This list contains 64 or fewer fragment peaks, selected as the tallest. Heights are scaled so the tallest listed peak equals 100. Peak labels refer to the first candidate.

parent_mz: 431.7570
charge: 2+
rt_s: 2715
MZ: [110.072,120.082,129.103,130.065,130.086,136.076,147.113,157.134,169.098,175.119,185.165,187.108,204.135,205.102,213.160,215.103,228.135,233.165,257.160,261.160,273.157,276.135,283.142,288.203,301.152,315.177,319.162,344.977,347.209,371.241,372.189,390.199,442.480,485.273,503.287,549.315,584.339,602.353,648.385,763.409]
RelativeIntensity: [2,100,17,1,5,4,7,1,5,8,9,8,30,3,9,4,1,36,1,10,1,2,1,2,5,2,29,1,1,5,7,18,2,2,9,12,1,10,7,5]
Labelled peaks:
Imm-F: 120.082
y(1)-H2O: 129.103
y(1)-NH3: 130.086
y(1): 147.113
internal LV-CO: 185.165
y(2)-NH3: 187.108
y(2): 204.135
internal LV: 213.160
a(2): 233.165
b(2): 261.160
y(3)-H2O: 301.152
y(3): 319.162
y(4)-H2O: 372.189
y(4): 390.199
y(5): 503.287
y(6): 602.353
Plausible peptides:
1. FLVLAN[Deamidated]GK (almost certain)
Elemental formula: C41H67N9O11 | Monoisotopic mass: 861.4960 Da | Explained intensity: 80% | Backbone bonds with an ion: 6 of 7 | Source protein: ABC transporter ATP-binding protein (FUT82_14155, A0A7H8VSK8) | Residues: 197-204

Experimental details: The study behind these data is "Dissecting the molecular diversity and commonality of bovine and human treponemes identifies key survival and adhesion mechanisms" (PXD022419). The proteins were cleaved with trypsin. Acquired on Q Exactive.